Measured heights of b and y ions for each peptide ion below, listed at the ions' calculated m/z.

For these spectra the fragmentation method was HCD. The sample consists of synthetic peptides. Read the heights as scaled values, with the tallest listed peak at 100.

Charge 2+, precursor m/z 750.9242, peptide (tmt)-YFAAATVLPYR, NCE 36
mz=175.12 | intensity=100 | id=y1
mz=393.23 | intensity=92 | id=b1
mz=854.46 | intensity=59 | id=b6
mz=1108.61 | intensity=53 | id=y10
mz=540.30 | intensity=47 | id=b2
mz=682.38 | intensity=46 | id=b4
mz=611.34 | intensity=41 | id=b3
mz=753.41 | intensity=41 | id=b5
mz=435.24 | intensity=39 | id=y3
mz=961.55 | intensity=36 | id=y9
mz=890.51 | intensity=30 | id=y8
mz=953.53 | intensity=28 | id=b7
mz=1066.61 | intensity=27 | id=b8
mz=819.47 | intensity=21 | id=y7
mz=548.32 | intensity=13 | id=y4
mz=748.44 | intensity=13 | id=y6
mz=647.39 | intensity=10 | id=y5

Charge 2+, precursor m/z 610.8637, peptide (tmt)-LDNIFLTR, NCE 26
mz=175.12 | intensity=100 | id=y1
mz=458.28 | intensity=94 | id=b2
mz=763.45 | intensity=91 | id=y6
mz=832.48 | intensity=62 | id=b5
mz=945.56 | intensity=51 | id=b6
mz=685.41 | intensity=46 | id=b4
mz=1046.61 | intensity=44 | id=b7
mz=878.47 | intensity=31 | id=y7
mz=343.25 | intensity=24 | id=b1
mz=572.32 | intensity=15 | id=b3
mz=536.32 | intensity=11 | id=y4
mz=649.40 | intensity=8 | id=y5
mz=276.17 | intensity=6 | id=y2
mz=389.25 | intensity=5 | id=y3

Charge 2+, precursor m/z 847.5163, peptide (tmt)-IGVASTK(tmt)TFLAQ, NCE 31
mz=774.48 | intensity=100 | id=b11^2
mz=738.96 | intensity=95 | id=b10^2
mz=682.42 | intensity=52 | id=b9^2
mz=343.25 | intensity=26 | id=b1
mz=499.34 | intensity=19 | id=b3
mz=608.89 | intensity=18 | id=b8^2
mz=1351.78 | intensity=14 | id=y11
mz=558.36 | intensity=12 | id=b7^2
mz=400.28 | intensity=10 | id=b2
mz=570.38 | intensity=10 | id=b4
mz=1195.69 | intensity=10 | id=y9
mz=1124.65 | intensity=7 | id=y8
mz=657.41 | intensity=5 | id=b5
mz=147.08 | intensity=4 | id=y1
mz=936.57 | intensity=4 | id=y6
mz=218.11 | intensity=3 | id=y2
mz=1037.62 | intensity=3 | id=y7
mz=758.46 | intensity=2 | id=b6
mz=1294.76 | intensity=2 | id=y10
mz=331.20 | intensity=1 | id=y3
mz=1115.72 | intensity=1 | id=b7
mz=1216.77 | intensity=1 | id=b8
mz=1363.83 | intensity=1 | id=b9

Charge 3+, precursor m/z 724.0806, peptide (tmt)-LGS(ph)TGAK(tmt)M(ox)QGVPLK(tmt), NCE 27
mz=586.41 | intensity=100 | id=y3
mz=792.91 | intensity=63 | id=b11^2
mz=723.45 | intensity=61 | id=y9^2
mz=802.48 | intensity=34 | id=y11^2
mz=577.32 | intensity=21 | id=b7^2
mz=376.28 | intensity=16 | id=y1
mz=714.87 | intensity=15 | id=b9^2
mz=343.25 | intensity=14 | id=b1
mz=742.50 | intensity=12 | id=y5
mz=751.96 | intensity=12 | id=y10^2
mz=650.84 | intensity=11 | id=b8^2
mz=687.93 | intensity=11 | id=y8^2
mz=743.38 | intensity=8 | id=b10^2
mz=400.28 | intensity=6 | id=b2
mz=796.38 | intensity=5 | id=b6
mz=293.71 | intensity=4 | id=y3^2
mz=870.56 | intensity=4 | id=y6
mz=914.49 | intensity=4 | id=y13^2
mz=489.36 | intensity=3 | id=y2
mz=567.27 | intensity=3 | id=b3
mz=897.98 | intensity=3 | id=b13^2
mz=1017.60 | intensity=2 | id=y7

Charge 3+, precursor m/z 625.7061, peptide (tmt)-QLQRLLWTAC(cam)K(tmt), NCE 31
mz=607.34 | intensity=100 | id=y3
mz=708.39 | intensity=100 | id=y4
mz=536.31 | intensity=50 | id=y2
mz=759.44 | intensity=50 | id=y10^2

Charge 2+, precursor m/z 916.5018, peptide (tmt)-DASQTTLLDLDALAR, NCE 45
mz=430.28 | intensity=100 | id=y4
mz=345.20 | intensity=75 | id=b1
mz=175.12 | intensity=71 | id=y1
mz=658.39 | intensity=43 | id=y6
mz=631.32 | intensity=30 | id=b4
mz=416.23 | intensity=28 | id=b2
mz=503.27 | intensity=27 | id=b3
mz=833.42 | intensity=22 | id=b6
mz=732.37 | intensity=19 | id=b5
mz=246.16 | intensity=12 | id=y2
mz=946.50 | intensity=9 | id=b7
mz=359.24 | intensity=8 | id=y3
mz=1174.62 | intensity=7 | id=b9
mz=545.30 | intensity=6 | id=y5
mz=773.42 | intensity=5 | id=y7
mz=886.50 | intensity=3 | id=y8
mz=999.58 | intensity=3 | id=y9
mz=1100.63 | intensity=3 | id=y10
mz=1487.81 | intensity=3 | id=y14
mz=1059.59 | intensity=2 | id=b8
mz=1201.68 | intensity=2 | id=y11
mz=1402.73 | intensity=1 | id=b11
mz=1416.77 | intensity=1 | id=y13

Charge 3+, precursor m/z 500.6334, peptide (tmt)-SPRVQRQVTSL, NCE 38
mz=219.13 | intensity=100 | id=y2
mz=477.30 | intensity=87 | id=b6^2
mz=132.10 | intensity=68 | id=y1
mz=285.68 | intensity=39 | id=b3^2
mz=317.20 | intensity=39 | id=b1
mz=592.35 | intensity=32 | id=y10^2
mz=399.25 | intensity=24 | id=b5^2
mz=930.54 | intensity=16 | id=y8
mz=320.18 | intensity=13 | id=y3
mz=831.47 | intensity=11 | id=y7
mz=641.38 | intensity=8 | id=b9^2
mz=335.22 | intensity=5 | id=b4^2
mz=541.33 | intensity=5 | id=b7^2
mz=590.86 | intensity=5 | id=b8^2
mz=703.41 | intensity=5 | id=y6
mz=416.24 | intensity=3 | id=y7^2

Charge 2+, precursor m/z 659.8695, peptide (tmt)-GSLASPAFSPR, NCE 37
mz=645.38 | intensity=100 | id=b5
mz=558.34 | intensity=59 | id=b4
mz=813.47 | intensity=56 | id=b7
mz=374.22 | intensity=39 | id=b2
mz=487.31 | intensity=39 | id=b3
mz=272.17 | intensity=38 | id=y2
mz=674.36 | intensity=29 | id=y6
mz=175.12 | intensity=25 | id=y1
mz=287.19 | intensity=22 | id=b1
mz=832.43 | intensity=22 | id=y8
mz=960.54 | intensity=20 | id=b8
mz=761.39 | intensity=19 | id=y7
mz=1047.57 | intensity=16 | id=b9
mz=359.20 | intensity=14 | id=y3
mz=945.52 | intensity=12 | id=y9
mz=1032.55 | intensity=11 | id=y10
mz=506.27 | intensity=7 | id=y4
mz=577.31 | intensity=3 | id=y5
mz=742.43 | intensity=3 | id=b6

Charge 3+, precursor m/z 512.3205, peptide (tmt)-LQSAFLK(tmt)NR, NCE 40
mz=629.38 | intensity=100 | id=b4
mz=175.12 | intensity=94 | id=y1
mz=596.85 | intensity=65 | id=y8^2
mz=558.34 | intensity=61 | id=b3
mz=343.25 | intensity=60 | id=b1
mz=680.92 | intensity=49 | id=b8^2
mz=471.31 | intensity=47 | id=b2
mz=776.45 | intensity=41 | id=b5
mz=623.90 | intensity=30 | id=b7^2
mz=532.82 | intensity=22 | id=y7^2
mz=889.53 | intensity=18 | id=b6
mz=289.16 | intensity=17 | id=y2
mz=906.57 | intensity=17 | id=y5
mz=1064.64 | intensity=13 | id=y7
mz=489.31 | intensity=12 | id=y6^2
mz=646.42 | intensity=10 | id=y3
mz=380.26 | intensity=9 | id=y4^2
mz=453.79 | intensity=8 | id=y5^2
mz=759.50 | intensity=8 | id=y4
mz=323.71 | intensity=5 | id=y3^2
mz=1192.70 | intensity=5 | id=y8

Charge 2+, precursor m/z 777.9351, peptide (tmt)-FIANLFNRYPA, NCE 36
mz=603.35 | intensity=100 | id=b8^2
mz=377.24 | intensity=91 | id=b1
mz=788.49 | intensity=57 | id=b5
mz=675.40 | intensity=54 | id=b4
mz=187.11 | intensity=52 | id=y2
mz=490.32 | intensity=44 | id=b2
mz=1065.55 | intensity=41 | id=y9
mz=1178.63 | intensity=40 | id=y10
mz=561.36 | intensity=28 | id=b3
mz=684.88 | intensity=25 | id=b9^2
mz=994.51 | intensity=20 | id=y8
mz=935.56 | intensity=19 | id=b6
mz=767.38 | intensity=14 | id=y6
mz=1049.60 | intensity=13 | id=b7
mz=350.17 | intensity=11 | id=y3
mz=620.32 | intensity=10 | id=y5
mz=880.47 | intensity=10 | id=y7
mz=506.27 | intensity=9 | id=y4
mz=733.41 | intensity=6 | id=b10^2

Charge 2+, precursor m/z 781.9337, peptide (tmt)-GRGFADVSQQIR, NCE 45
mz=417.23 | intensity=100 | id=b6^2
mz=175.12 | intensity=99 | id=y1
mz=833.45 | intensity=62 | id=b6
mz=730.42 | intensity=56 | id=y6
mz=631.35 | intensity=17 | id=y5
mz=287.19 | intensity=15 | id=b1
mz=1120.57 | intensity=15 | id=y10
mz=510.28 | intensity=14 | id=b8^2
mz=574.31 | intensity=14 | id=b9^2
mz=443.29 | intensity=12 | id=b2
mz=1019.55 | intensity=12 | id=b8
mz=1147.61 | intensity=12 | id=b9
mz=718.42 | intensity=11 | id=b5
mz=916.48 | intensity=11 | id=y8
mz=288.20 | intensity=8 | id=y2
mz=544.32 | intensity=8 | id=y4
mz=932.52 | intensity=8 | id=b7
mz=416.26 | intensity=6 | id=y3
mz=845.45 | intensity=6 | id=y7
mz=466.76 | intensity=5 | id=b7^2
mz=647.38 | intensity=5 | id=b4

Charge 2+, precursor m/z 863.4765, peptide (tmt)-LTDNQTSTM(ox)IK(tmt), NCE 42
mz=559.33 | intensity=100 | id=b3
mz=376.28 | intensity=90 | id=y1
mz=343.25 | intensity=71 | id=b1
mz=489.36 | intensity=29 | id=y2
mz=444.30 | intensity=28 | id=b2
mz=801.43 | intensity=28 | id=b5
mz=902.48 | intensity=20 | id=b6
mz=989.51 | intensity=12 | id=b7
mz=1090.56 | intensity=9 | id=b8